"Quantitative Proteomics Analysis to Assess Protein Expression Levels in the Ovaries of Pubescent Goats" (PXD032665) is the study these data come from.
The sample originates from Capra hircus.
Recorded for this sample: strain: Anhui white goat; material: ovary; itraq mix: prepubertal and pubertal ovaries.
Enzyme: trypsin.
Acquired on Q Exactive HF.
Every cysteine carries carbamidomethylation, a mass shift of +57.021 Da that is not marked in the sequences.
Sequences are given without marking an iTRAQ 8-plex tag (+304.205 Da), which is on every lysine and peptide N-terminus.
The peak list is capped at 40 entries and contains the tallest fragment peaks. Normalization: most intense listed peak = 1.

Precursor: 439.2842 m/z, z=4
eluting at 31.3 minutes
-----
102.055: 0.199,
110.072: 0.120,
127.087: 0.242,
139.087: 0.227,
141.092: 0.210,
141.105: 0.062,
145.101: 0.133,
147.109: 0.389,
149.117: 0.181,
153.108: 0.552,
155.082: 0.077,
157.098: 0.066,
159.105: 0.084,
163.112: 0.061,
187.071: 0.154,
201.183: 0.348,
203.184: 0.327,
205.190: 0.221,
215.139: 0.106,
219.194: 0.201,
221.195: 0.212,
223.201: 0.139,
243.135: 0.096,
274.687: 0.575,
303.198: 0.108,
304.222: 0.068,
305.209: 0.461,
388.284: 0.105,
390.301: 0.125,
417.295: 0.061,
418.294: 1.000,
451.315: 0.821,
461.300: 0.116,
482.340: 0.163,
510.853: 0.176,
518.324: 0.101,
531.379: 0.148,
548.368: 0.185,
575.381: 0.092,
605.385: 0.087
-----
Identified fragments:
| m/z | ion |
|---|---|
| 451.32 | y(1) |
| 548.37 | y(2) |
| 274.69 | y(2) 2+ |
| 605.39 | y(3) |
| 303.20 | y(3) 2+ |
| 418.29 | b(1) |
| 531.38 | b(2) |
| 482.34 | b(3) 2+ |
| 510.85 | b(4) 2+ |
| 575.38 | b(5) 2+ |
| 390.30 | a(1) |
| 102.06 | imm E |
| 305.21 | cleaved tag |
Ranking: {"LLKGEGPK": "99%"}
Elemental formula: C59[13C]21H140N19[15N]3O20
Calculated monoisotopic mass: 1753.1230 Da
Intensity explained: 47%
Bond coverage: 7 of 7
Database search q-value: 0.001
From protein: Cellular retinoic acid binding protein 2 (CRABP2, A0A8C2NI99)
Position in protein: 100-107
Order not fixed by the main ion series: none